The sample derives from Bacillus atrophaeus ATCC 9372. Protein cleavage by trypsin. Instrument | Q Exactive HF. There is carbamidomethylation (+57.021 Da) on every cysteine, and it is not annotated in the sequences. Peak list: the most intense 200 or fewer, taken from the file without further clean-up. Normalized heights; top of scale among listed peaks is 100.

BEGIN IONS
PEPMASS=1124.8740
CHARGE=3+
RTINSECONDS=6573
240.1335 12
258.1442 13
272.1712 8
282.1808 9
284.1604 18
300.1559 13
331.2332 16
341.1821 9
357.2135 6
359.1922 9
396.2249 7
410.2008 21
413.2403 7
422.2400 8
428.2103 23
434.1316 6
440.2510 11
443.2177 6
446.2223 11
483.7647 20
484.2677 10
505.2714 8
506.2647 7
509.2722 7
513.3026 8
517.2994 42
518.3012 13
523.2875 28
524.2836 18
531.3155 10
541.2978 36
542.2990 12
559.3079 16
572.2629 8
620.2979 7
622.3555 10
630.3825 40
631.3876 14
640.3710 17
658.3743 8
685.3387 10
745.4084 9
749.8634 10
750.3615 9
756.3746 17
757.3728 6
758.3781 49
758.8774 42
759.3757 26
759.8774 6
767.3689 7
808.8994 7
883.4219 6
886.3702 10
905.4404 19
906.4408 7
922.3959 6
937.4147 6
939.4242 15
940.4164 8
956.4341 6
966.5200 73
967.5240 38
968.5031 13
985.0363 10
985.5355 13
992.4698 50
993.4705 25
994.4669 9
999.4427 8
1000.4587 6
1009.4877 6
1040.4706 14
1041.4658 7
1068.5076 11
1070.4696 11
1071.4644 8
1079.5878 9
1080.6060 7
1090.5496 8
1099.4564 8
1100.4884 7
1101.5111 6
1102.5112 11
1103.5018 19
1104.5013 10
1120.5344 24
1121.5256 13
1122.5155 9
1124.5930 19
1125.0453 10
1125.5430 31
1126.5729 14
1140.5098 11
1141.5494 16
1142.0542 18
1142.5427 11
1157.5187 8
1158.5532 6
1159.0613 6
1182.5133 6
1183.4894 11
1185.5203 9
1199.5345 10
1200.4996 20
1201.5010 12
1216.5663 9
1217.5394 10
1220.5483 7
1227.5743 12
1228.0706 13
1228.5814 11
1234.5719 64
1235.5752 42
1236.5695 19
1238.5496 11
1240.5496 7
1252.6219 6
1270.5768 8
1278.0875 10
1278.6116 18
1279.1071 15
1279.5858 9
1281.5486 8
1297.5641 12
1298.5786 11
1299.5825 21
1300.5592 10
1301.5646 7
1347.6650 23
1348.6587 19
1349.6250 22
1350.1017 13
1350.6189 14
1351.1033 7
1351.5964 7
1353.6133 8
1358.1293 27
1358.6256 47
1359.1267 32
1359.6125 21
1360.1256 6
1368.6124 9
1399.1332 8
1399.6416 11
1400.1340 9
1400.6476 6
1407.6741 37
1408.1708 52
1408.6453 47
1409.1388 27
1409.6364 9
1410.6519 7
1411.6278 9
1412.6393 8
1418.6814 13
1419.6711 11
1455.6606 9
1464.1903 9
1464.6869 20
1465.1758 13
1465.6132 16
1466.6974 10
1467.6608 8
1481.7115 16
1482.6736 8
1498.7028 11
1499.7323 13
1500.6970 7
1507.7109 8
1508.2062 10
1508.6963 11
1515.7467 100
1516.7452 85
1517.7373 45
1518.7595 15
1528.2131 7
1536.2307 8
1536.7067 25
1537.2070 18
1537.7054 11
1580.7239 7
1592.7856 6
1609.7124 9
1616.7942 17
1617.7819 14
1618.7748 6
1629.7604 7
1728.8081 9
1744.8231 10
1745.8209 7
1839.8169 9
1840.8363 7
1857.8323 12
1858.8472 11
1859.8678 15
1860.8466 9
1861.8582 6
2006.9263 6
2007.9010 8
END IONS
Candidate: TSLGSIVCTGDFKFDQTPALNQSCDIGEIAK (99%)
PTMs: only the fixed ones
Elemental formula: C144H230N38O51S2
Monoisotopic mass: 3371.6014 Da
Error: -0.4 ppm
Explained intensity: 56%
Bonds covered: 25 of 30
Protein: Ribonuclease J (rnj, A0ABN3ZBL5)
Precursor neutral mass: 3371.600 Da
Labelled peaks: 1515.7467 is y14, 1516.7452 is y14 iso1, 1234.5719 is y11, 1408.1708 is y25²⁺ iso1, 992.4698 is y9, 758.3781 is y14²⁺, 1358.6256 is y24²⁺ iso1, 1517.7373 is y14 iso2, 517.2994 is y5, 758.8774 is y14²⁺ iso1, 1235.5752 is y11 iso1, 630.3825 is y6, 1407.6741 is y25²⁺, 541.2978 is b6-H2O, 1359.1267 is y24²⁺ iso2, 1358.1293 is y24²⁺, 759.3757 is y14²⁺ iso2, 993.4705 is y9 iso1, 1120.5344 is y10, 428.2103 is b5-H2O, 1347.6650 is y12, 1349.6250 is b13-NH3, 1464.6869 is y26²⁺ iso1, 1236.5695 is y11 iso2, 1348.6587 is y12 iso1, 905.4404 is y8, 1103.5018 is y10-NH3, 284.1604 is b3-H2O, 524.2836 is PALNQ internal, 1142.0542 is y20²⁺ iso1, 640.3710 is b7-H2O, 1616.7942 is y15, 1141.5494 is y20²⁺, 331.2332 is y3, 559.3079 is b6, 1859.8678 is y17, 631.3876 is y6 iso1, 1350.6189 is b13-NH3 iso1, 1228.0706 is y22²⁺ iso1, 300.1559 is IGE internal, 518.3012 is y5 iso1, 1418.6814 is y13, 258.1442 is SLG internal, 1857.8323 is b17, 1227.5743 is y22²⁺, 240.1335 is SLG-H2O internal, 542.2990 is b6-H2O iso1, 1102.5112 is y10-H2O, 1399.6416 is y25-NH3²⁺ iso1, 1498.7028 is y14-NH3, 446.2223 is b5, 1508.6963 is y27²⁺ iso2, 1858.8472 is b17 iso1, 1238.5496 is b12, 1228.5814 is y22²⁺ iso2, 749.8634 is y14-NH3²⁺, 1508.2062 is y27²⁺ iso1, 531.3155 is a6, 1744.8231 is y16, 1278.0875 is y23²⁺, 1217.5394 is y11-NH3, 1104.5013 is y10-NH3 iso1, 1400.1340 is y25-NH3²⁺ iso2, 282.1808 is PAL internal, 994.4669 is y9 iso2, 359.1922 is b4, 1216.5663 is y11-H2O, 745.4084 is y7, 750.3615 is y14-NH3²⁺ iso1, 1455.6606 is y26-NH3²⁺, 1464.1903 is y26²⁺, 341.1821 is b4-H2O, 1399.1332 is y25-NH3²⁺, 658.3743 is b7, 1507.7109 is y27²⁺, 1536.2307 is y28²⁺, 808.8994 is y15²⁺, 1745.8209 is y16 iso1, 906.4408 is y8 iso1, 1220.5483 is b12-H2O, 396.2249 is PALN internal, 413.2403 is IGEI internal, 2006.9263 is y18, 1592.7856 is y29²⁺, 759.8774 is y14²⁺ iso3, 434.1316 is CTGD internal, 357.2135 is GSIV internal, 1400.6476 is y25-NH3²⁺ iso3